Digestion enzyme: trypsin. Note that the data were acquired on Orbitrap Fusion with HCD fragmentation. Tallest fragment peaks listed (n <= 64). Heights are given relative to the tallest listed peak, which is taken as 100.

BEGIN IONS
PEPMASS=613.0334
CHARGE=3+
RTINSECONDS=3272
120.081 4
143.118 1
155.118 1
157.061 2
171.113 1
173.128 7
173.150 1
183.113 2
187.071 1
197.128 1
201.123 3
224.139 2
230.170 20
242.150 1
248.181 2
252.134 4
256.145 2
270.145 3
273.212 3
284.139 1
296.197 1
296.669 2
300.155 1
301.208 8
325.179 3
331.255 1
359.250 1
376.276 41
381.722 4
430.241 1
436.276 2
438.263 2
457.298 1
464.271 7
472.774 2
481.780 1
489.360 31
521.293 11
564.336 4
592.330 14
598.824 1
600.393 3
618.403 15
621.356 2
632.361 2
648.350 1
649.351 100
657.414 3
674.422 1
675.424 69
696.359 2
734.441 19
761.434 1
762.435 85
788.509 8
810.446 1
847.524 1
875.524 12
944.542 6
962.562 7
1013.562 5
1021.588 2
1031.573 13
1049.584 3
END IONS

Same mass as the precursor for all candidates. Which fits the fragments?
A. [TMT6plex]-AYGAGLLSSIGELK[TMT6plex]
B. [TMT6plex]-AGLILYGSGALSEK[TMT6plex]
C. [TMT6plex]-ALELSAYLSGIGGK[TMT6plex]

A

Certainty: high
Fragment assignments: 649.35 b5, 762.44 b6, 675.42 y4, 376.28 y1, 489.36 y2, 230.17 cleaved tag, 734.44 a6, 618.40 y3, 592.33 b4, 1031.57 b9-H2O, 875.52 b7, 521.29 b3, 788.51 y5, 301.21 b1, 173.13 internal LS-CO, 464.27 b2, 944.54 b8-H2O, 564.34 a4, 657.41 y4-H2O, 1049.58 b9, 201.12 internal LS, 600.39 y3-H2O, 273.21 a1, 621.36 a5, 183.11 internal LS-H2O, 436.28 a2, 1021.59 a9, 300.16 internal IGE, 847.52 a7, 187.07 internal GE, 171.11 internal GL, 359.25 y1-NH3, 143.12 internal GL-CO, 242.15 internal AGL